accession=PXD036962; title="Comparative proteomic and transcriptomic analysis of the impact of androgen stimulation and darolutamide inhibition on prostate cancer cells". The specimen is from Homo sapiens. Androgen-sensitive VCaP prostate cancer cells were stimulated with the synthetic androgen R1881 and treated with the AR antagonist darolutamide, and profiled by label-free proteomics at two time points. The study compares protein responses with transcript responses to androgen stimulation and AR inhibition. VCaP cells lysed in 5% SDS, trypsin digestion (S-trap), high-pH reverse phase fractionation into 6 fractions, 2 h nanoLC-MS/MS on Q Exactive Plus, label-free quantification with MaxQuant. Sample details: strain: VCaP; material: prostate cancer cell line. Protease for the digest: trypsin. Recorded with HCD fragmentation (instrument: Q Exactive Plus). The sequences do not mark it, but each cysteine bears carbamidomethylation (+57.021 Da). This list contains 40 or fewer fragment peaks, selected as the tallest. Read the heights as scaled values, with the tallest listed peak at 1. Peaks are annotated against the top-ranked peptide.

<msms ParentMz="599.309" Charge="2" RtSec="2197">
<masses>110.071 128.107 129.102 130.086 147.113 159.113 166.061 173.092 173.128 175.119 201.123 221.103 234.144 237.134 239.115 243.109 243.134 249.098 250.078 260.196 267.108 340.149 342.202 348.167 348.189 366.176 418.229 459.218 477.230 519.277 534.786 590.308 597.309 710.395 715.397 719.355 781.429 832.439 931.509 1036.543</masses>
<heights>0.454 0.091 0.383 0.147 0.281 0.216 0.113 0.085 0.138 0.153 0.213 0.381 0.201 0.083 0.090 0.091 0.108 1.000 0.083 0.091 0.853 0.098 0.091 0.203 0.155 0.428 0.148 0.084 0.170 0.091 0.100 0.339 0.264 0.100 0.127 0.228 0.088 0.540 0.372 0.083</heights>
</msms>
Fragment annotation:
147.11,y(1) +K
234.14,y(2) +S
348.19,y(3) +N
477.23,y(4) +E
590.31,y(5) +L
719.36,y(6) +E
832.44,y(7) +L
931.51,y(8) +V
534.79,y(9)++ +H
267.11,b(2) +EH
366.18,b(3) +V
129.10,y(1)-H2O
130.09,y(1)-NH3
459.22,y(4)-H2O
249.10,b(2)-H2O
348.17,b(3)-H2O
239.12,a(2)
237.13,internal HV
243.13,internal LE
342.20,internal VLE
110.07,immonium H
Proposed sequence: EHVLELENSK
Estimated probability: 99%
PTMs: none | Molecular formula: C51H84N14O19 | Bond coverage: 9 of 9 | Organism: Homo sapiens